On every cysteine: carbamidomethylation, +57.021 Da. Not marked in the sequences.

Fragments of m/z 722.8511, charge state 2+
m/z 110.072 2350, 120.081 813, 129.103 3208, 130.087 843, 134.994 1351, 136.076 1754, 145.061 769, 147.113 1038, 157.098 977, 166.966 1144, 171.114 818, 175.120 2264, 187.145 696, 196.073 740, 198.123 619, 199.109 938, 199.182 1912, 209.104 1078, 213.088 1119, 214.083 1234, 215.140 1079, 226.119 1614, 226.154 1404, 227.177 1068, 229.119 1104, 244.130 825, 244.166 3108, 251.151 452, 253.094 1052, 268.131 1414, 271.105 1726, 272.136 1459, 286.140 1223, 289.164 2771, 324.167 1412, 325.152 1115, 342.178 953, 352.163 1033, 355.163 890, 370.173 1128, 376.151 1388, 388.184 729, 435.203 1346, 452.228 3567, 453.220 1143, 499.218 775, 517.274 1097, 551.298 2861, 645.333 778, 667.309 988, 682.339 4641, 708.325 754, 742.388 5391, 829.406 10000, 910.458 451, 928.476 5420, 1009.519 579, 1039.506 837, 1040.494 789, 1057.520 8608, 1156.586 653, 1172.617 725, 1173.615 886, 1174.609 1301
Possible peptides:
- GSSGVEVFMVYNR (0.99)
Modifications: none; Chemical formula: C63H97N17O20S; Theoretical neutral mass: 1443.6816 Da; Precursor mass error: +4.1 ppm; Bond coverage: 10 of 12; From protein: Protein-arginine deiminase type-1 (PADI1, Q9ULC6); Residues: 44-56; Taxon: Homo sapiens; Residues the ladder does not order: G1-S2, S3-G4
Fragment ions: 120.081 imm. F | 129.103 int. GV-CO | 136.076 imm. Y | 145.061 b2 | 157.098 int. GV | 175.120 y1 | 214.083 b3-H2O | 226.119 int. SGV-H2O | 229.119 int. VE | 244.130 int. SGV | 268.131 int. GVE-H2O | 271.105 b4-H2O | 272.136 y2-NH3 | 286.140 int. GVE | 289.164 y2 | 370.173 b5-H2O | 388.184 b5 | 435.203 y3-NH3 | 452.228 y3 | 499.218 b6-H2O | 551.298 y4 | 682.339 y5 | 829.406 y6 | 928.476 y7 | 1039.506 y8-H2O | 1040.494 y8-NH3 | 1057.520 y8 | 1156.586 y9

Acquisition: Sample source (organism): Homo sapiens. Fragmentation was done with HCD.